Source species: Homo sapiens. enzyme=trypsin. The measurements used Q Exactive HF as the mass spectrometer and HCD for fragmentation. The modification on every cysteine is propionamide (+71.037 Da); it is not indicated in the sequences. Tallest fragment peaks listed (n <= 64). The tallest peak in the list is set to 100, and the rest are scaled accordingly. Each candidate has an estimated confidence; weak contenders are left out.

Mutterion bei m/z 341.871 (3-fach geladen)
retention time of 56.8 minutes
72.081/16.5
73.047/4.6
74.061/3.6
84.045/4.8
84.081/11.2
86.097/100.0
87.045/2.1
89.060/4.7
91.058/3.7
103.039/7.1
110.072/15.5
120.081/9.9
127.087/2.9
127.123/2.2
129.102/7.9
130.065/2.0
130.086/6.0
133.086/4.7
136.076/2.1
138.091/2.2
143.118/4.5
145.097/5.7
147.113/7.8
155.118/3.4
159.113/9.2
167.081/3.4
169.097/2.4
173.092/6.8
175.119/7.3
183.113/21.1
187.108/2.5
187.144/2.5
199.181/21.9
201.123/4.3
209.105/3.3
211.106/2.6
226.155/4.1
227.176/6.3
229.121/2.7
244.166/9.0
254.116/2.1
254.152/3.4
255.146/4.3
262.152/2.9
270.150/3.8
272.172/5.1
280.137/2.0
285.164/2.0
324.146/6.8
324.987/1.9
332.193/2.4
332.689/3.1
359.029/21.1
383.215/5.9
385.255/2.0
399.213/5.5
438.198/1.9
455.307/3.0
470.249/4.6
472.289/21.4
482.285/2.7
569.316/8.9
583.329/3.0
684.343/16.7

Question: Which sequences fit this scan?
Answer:
1. LLIDSVHAR	firm, 99%

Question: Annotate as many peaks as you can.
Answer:
mz,ion
72.081,imm V
86.097,imm L/I
110.072,imm H
159.113,internal-SV-CO
169.097,internal-SV-H2O
175.119,y1
187.108,internal-SV
199.181,a2
209.105,internal-HA
227.176,b2
285.164,y5^2+
383.215,y3
399.213,y7^2+
482.285,y4
569.316,y5
684.343,y6

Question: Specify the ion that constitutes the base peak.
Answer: The signal at m/z 86.097 corresponds to imm L/I, namely the immonium ion of leucine or isoleucine.

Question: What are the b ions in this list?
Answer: b2.

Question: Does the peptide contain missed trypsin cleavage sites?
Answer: No site was missed.

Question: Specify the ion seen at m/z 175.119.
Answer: Peak at m/z 175.119, assigned y1: the last residue (R), charge 1+.